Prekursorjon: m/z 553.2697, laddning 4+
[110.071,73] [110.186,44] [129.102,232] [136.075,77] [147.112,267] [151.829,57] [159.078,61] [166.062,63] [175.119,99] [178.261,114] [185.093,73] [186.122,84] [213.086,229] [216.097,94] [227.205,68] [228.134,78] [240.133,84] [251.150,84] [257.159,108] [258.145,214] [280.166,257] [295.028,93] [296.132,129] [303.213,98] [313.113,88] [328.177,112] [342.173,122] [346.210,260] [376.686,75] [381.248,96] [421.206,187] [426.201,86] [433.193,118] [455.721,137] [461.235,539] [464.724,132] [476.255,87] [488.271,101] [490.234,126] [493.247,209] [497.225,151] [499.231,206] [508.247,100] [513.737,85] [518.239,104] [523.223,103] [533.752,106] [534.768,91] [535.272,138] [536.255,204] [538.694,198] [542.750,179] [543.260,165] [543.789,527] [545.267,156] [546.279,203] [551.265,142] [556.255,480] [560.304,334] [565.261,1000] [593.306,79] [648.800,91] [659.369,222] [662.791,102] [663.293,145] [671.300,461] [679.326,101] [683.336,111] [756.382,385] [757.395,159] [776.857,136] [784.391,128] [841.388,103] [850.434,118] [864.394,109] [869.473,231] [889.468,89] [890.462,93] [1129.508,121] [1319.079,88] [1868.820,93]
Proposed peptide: SAHHIHSASSNPDIN(-nh3)VVDAQK
How sure: likely, 75%
Not ruled out: something else, long shot, 25%
Labelled peaks: 110.071 immonium H | 129.102 y1-H2O | 147.112 y1 | 159.078 b2 | 185.093 int(PD-CO) | 213.086 int(PD) | 251.150 int(HI) | 257.159 y2-H2O | 258.145 y2-NH3 | 296.132 b3 | 342.173 b6++ | 346.210 y3 | 376.686 b7-H2O++ | 421.206 b8++ | 433.193 b4 | 455.721 b9-H2O++ | 461.235 y4 | 464.724 b9++ | 499.231 b10-H2O++ | 508.247 b10++ | 546.279 b5 | 556.255 b11-H2O++ | 560.304 y5 | 565.261 b11++ | 659.369 y6 | 662.791 b13-NH3++ | 663.293 b13-NH3++ iso1 | 671.300 b13++ | 683.336 b6 | 756.382 y7 | 869.473 y8 | 1129.508 b11

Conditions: The sample: organism: Saccharomyces cerevisiae. Digestion protease: trypsin. Acquired with HCD fragmentation.